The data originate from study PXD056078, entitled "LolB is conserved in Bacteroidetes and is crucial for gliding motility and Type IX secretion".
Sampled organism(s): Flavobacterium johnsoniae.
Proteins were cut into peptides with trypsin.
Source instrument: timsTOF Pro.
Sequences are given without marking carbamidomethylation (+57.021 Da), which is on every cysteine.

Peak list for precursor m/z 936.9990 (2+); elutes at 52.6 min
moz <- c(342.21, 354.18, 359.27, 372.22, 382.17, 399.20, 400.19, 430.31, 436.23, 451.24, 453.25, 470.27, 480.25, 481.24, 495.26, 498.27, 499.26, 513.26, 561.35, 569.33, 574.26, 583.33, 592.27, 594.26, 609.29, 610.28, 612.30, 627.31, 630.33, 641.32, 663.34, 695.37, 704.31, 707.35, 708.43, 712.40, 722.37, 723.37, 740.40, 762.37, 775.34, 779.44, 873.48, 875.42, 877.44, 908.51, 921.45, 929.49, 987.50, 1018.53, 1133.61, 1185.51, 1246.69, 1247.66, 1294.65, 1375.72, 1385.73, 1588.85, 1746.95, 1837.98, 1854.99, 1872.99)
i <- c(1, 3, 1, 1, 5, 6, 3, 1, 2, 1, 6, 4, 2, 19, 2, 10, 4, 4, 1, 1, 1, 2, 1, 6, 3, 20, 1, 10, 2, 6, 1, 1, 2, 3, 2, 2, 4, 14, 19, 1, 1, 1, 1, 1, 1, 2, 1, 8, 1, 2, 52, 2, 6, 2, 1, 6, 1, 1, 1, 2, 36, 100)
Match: QVGNVEIPQEAFMAVLK
Probability: 99%
Modified residues: none
Precursor error: +1.0 ppm
Matched intensity: 71%
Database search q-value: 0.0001
Protein: Elongation factor 4 (lepA, A5FLU8)
Species: Flavobacterium johnsoniae
Explained peaks: 359.27 is y3 | 382.17 is b4-NH3 | 399.20 is b4 | 400.19 is int. GNVE | 430.31 is y4 | 470.27 is a5 | 480.25 is b5-H2O | 481.24 is b5-NH3 | 498.27 is b5 | 561.35 is y5 | 609.29 is b6-H2O | 610.28 is b6-NH3 | 627.31 is b6 | 704.31 is int. PQEAFM | 712.40 is a7 | 723.37 is b7-NH3 | 740.40 is b7 | 779.44 is y7 | 1018.53 is y9-H2O | 1133.61 is y10 | 1246.69 is y11 | 1294.65 is b12-H2O | 1375.72 is y12 | 1588.85 is y14 | 1872.99 is parent